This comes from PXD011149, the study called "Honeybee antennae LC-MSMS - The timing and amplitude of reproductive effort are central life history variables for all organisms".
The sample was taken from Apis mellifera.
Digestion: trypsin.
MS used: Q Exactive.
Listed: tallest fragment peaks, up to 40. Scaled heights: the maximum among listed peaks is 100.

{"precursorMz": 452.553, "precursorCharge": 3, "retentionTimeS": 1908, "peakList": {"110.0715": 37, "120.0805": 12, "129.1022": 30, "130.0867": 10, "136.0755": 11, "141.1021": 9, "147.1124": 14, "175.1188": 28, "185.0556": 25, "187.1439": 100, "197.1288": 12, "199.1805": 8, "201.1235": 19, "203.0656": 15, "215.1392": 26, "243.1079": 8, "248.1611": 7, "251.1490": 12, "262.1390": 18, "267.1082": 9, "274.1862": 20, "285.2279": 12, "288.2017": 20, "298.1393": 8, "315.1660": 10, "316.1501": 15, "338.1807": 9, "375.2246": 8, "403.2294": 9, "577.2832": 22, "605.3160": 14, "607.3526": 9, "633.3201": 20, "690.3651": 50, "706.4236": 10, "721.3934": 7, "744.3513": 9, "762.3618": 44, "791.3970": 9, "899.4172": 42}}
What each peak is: imm. H at 110.0715; y1 at 175.1188; a2 at 203.0656; y2 at 274.1862; a3 at 316.1501; y3 at 403.2294; y5 at 633.3201; y6-H2O at 744.3513; y6 at 762.3618; y7 at 899.4172
Best candidate: DDILHETEEVR [99%]
PTMs: none | Share of listed intensity explained: 32% | Bonds covered: 6 of 10 | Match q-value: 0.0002 | Protein: Cytochrome b-c1 complex subunit 7 (551757, A0A7M7R9Q1) | Protein positions: 34-44 | Observed mass: 1354.637 Da